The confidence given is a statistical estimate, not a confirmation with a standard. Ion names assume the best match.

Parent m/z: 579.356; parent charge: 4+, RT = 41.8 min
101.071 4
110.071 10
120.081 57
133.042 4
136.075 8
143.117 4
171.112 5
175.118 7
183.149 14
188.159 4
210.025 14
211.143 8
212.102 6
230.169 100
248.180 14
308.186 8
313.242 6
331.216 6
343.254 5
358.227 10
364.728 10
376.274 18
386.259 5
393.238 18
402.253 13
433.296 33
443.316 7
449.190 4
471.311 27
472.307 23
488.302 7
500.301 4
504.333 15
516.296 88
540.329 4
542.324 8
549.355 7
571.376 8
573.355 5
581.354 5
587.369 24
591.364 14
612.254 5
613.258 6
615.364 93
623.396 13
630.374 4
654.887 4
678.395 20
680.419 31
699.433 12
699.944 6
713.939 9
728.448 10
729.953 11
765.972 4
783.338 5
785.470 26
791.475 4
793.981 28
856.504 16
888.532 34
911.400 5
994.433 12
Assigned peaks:
ion	m/z
y1	376.274
y2	433.296
y3	504.333
y4	591.364
y5	678.395
y6	791.475
y7	888.532
y8²⁺	623.396
y9²⁺	680.419
y10²⁺	729.953
y12²⁺	793.981
b1	331.216
b2	402.253
b3	516.296
b4	615.364
b5	728.448
b6	785.470
b7	856.504
b10²⁺	713.939
y4-H2O	573.355
a3	488.302
a4	587.369
internal-LG-CO	143.117
internal-LG	171.112
internal-PL-CO	183.149
internal-PL	211.143
internal-NK(tmt)	472.307
internal-VNK(tmt)	571.376
tag ion	230.169
Candidates, best first: {"(tmt)-TANVLGAVNK(tmt)PLSSAGK(tmt)": "very strong, 99%"}
Mods: a TMT 6/10/11-plex tag on the N-terminus, a TMT 6/10/11-plex tag on K10 and a TMT 6/10/11-plex tag on K17 | Chemical formula: C94[13C]12H183N24[15N]3O29 | Bonds covered: 16 of 16 | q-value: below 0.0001 | Species: Mus musculus | Precursor neutral mass: 2313.395 Da

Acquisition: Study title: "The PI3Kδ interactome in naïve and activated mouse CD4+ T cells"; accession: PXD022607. The sample was obtained from Mus musculus. The sample: material: CD4+ T cell blasts; extract: streptavidin affinity purification; mixed: p110δ-AviTag vs control pull-down, unstimulated vs TCR-stimulated. Proteins were proteolysed with trypsin. Instrument: Q Exactive Plus, HCD.